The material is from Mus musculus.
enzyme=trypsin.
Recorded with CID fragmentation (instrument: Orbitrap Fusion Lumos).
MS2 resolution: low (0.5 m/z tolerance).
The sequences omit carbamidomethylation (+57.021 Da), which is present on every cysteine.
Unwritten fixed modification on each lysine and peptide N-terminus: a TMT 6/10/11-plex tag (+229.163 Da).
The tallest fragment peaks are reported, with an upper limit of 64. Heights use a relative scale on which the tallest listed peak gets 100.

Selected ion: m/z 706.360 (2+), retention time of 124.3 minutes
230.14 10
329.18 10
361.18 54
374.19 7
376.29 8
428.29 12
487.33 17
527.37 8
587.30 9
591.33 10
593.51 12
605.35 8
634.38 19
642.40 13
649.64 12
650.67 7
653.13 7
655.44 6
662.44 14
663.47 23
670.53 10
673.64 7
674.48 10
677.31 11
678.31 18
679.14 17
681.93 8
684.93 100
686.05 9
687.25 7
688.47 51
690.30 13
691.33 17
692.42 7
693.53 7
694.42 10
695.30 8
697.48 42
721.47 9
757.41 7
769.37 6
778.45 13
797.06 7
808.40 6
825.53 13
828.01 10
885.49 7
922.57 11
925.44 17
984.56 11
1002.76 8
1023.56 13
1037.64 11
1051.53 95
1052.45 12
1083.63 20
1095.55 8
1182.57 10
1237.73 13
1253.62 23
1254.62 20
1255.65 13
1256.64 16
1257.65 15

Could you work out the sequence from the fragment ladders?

The neutral mass of the precursor (m/z 706.360, 2+) is 1410.705 Da.

y series, read from the C-terminus, starting from water plus a proton (19.018):
y2 361.18: +342.16 = perhaps R + W (order unknown)
y(n) 691.33: +330.15 = an unresolved gap
y(n) 778.45: +87.12 = S
y(n) 925.44: +146.99 = F
y(n) 1095.55: +170.11 = perhaps A + V, or G + L/I (order unknown)
Gap from the last y ion to MH+: 316.16 = S with the terminal +229.16

b ladder from the N-terminus, baseline proton = 1.007:
b2 374.19: +373.18 = perhaps G + S, after taking off the terminal +229.16 (order unknown)
b3 487.33: +113.14 = L/I
b4 634.38: +147.05 = F
b5 721.47: +87.09 = S
b6 808.40: +86.93 = S
b7 922.57: +114.17 = N
b8 1051.53: +128.96 = E
b9 1237.73: +186.20 = W
How far from the last b ion to MH+ minus water? 155.97 = R

b 374.19 plus y 1095.55 differs from the neutral mass plus two protons by 57.02 = G

The matching sequence is SGLFSSNEWR, which has a calculated mass of 1410.709 Da. Note that the steps do not separate L from I.

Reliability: very high
Matched peaks: 361.18 (y2) | 374.19 (b2) | 487.33 (b3) | 587.30 (y4-17) | 634.38 (b4) | 691.33 (y5) | 692.42 (y5 iso1) | 693.53 (a5) | 697.48 (p-18^2+) | 721.47 (b5) | 778.45 (y6) | 808.40 (b6) | 922.57 (b7) | 925.44 (y7) | 1023.56 (a8) | 1051.53 (b8) | 1052.45 (b8 iso1) | 1095.55 (y9) | 1237.73 (b9)